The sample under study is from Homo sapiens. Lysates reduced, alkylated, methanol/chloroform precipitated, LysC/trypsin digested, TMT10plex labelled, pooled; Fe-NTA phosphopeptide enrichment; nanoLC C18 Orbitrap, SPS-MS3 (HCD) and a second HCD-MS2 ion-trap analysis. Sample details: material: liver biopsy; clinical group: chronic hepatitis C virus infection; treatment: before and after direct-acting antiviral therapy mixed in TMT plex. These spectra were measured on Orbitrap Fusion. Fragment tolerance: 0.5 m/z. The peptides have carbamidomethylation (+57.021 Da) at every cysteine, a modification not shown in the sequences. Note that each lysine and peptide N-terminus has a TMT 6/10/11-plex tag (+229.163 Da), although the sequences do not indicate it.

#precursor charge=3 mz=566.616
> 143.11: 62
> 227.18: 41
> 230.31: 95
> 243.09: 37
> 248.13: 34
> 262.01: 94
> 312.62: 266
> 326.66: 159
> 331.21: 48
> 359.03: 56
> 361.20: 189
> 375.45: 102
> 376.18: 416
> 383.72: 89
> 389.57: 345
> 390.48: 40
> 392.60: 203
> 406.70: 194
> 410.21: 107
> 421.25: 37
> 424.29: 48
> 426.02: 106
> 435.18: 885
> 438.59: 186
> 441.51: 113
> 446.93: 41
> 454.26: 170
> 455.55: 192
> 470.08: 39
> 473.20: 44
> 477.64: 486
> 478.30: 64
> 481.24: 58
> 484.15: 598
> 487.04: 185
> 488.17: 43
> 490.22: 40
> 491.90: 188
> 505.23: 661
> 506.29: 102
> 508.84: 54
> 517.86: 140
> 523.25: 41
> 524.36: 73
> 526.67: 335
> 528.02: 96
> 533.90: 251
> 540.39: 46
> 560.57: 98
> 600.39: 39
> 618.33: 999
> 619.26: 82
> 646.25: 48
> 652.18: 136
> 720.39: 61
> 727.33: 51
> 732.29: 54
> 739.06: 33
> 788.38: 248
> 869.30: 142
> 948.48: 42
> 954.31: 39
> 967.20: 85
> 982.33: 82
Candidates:
- SHS[+79.9663]ECGIIEK: leaning
- S[+79.9663]HSECGIIEK: doubtful
From protein: Probable ATP-dependent RNA helicase DDX20 (DDX20, Q9UHI6)
Neutral mass: 1696.826 Da
Fragment matches, assuming the first: 618.33 -> y3, 435.18 -> b6-H3PO4 2+, 505.23 -> y2, 484.15 -> b6 2+, 376.18 -> y1, 533.90 -> precursor-H3PO4 3+, 788.38 -> y5, 406.70 -> b5-H3PO4 2+, 455.55 -> b5 2+, 491.90 -> b7-H3PO4 2+, 454.26 -> b2, 326.66 -> b4-H3PO4 2+, 869.30 -> b6-H3PO4, 652.18 -> b4-H3PO4, 506.29 -> y2 M+1, 560.57 -> precursor-H2O 3+, 262.01 -> b3-H3PO4 2+, 967.20 -> b6, 619.26 -> y3 M+1, 982.33 -> b7-H3PO4, 732.29 -> b4-H2O, 948.48 -> y6, 523.25 -> b3-H3PO4, 600.39 -> y3-H2O